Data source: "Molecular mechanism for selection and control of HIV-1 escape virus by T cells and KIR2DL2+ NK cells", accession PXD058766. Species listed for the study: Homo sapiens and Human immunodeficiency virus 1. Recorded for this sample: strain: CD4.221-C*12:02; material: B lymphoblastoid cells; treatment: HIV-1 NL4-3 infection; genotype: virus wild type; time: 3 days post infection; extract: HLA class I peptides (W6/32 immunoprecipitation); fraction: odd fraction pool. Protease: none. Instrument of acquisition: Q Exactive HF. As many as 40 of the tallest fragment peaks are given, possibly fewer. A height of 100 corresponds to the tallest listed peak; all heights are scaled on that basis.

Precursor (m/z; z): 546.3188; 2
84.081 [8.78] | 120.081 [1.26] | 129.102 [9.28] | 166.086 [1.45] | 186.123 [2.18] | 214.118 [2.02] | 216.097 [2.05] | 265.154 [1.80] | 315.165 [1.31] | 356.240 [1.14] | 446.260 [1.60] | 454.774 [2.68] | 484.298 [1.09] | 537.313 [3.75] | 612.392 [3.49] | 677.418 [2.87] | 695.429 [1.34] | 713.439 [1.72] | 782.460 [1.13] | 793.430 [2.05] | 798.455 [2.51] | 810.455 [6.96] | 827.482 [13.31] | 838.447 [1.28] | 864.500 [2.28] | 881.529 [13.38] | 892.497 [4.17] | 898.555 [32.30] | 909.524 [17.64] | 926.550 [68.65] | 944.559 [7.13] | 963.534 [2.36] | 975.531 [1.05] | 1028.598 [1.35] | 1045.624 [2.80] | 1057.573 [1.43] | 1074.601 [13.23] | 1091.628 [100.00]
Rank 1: KARQKTNVF (high, 99%)
Modifications: none; Molecular formula: C48H82N16O13; Error: -1.5 ppm; Cleavages seen: 8 of 8; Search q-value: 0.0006; Protein: RNA-binding protein NOB1 (NOB1, Q9ULX3); Position in protein: 354-362
Fragment assignments: precursor 1091.628; b8 926.550; a8 898.555; b8-NH3 909.524; b7 827.482; K-NH3 immonium 84.081; b7-NH3 810.455; y7 892.497; precursor-H2O 2+ 537.313; b5 612.392; b8-H2O 2+ 454.774; y8 963.534; y2 265.154; b6 713.439; y1 166.086; b6-H2O 695.429; internal-TNV 315.165; F immonium 120.081; b3 356.240; b4 484.298